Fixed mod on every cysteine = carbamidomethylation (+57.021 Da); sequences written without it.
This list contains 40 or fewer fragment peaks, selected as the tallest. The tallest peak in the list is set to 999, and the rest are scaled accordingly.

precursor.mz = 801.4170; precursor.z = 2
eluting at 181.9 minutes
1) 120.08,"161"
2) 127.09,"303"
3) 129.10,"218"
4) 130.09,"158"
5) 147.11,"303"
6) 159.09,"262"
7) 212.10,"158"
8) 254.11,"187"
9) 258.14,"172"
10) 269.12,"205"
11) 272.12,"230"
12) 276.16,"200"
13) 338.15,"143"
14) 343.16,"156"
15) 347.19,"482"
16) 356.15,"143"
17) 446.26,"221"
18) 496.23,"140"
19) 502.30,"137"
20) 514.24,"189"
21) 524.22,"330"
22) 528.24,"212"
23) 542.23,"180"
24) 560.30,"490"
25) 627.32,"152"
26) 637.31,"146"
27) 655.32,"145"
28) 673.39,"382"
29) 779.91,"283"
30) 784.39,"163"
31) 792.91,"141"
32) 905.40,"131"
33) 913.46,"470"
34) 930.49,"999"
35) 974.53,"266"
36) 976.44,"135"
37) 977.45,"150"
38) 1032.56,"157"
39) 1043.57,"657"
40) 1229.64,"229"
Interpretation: (+43.01)-KGGSWIQEINVAEK 0.99
PTMs: carbamylation on the N-terminus
Molecular formula: C70H112N20O23
Cleavages seen: 9 of 13
Residues the ladder does not order: K1-S4, Q7-E8
Assignments:
129.10: y1-H2O
130.09: y1-NH3
147.11: y1
159.09: W immonium
212.10: b2-NH3
258.14: y2-H2O
269.12: b3-NH3
276.16: y2
347.19: y3
356.15: b4-NH3
446.26: y4
542.23: b5-NH3
560.30: y5
655.32: b6-NH3
673.39: y6
792.91: precursor-NH3(2+)
913.46: y8-NH3
930.49: y8
1043.57: y9
1229.64: y10

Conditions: The sample was prepared from Homo sapiens. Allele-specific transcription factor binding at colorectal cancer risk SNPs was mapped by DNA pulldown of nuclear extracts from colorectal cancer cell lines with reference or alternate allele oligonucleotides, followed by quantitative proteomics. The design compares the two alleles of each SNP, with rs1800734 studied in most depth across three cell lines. Recorded for this sample: strain: LoVo. The peptides result from digestion with trypsin. Spectra were acquired by HCD fragmentation.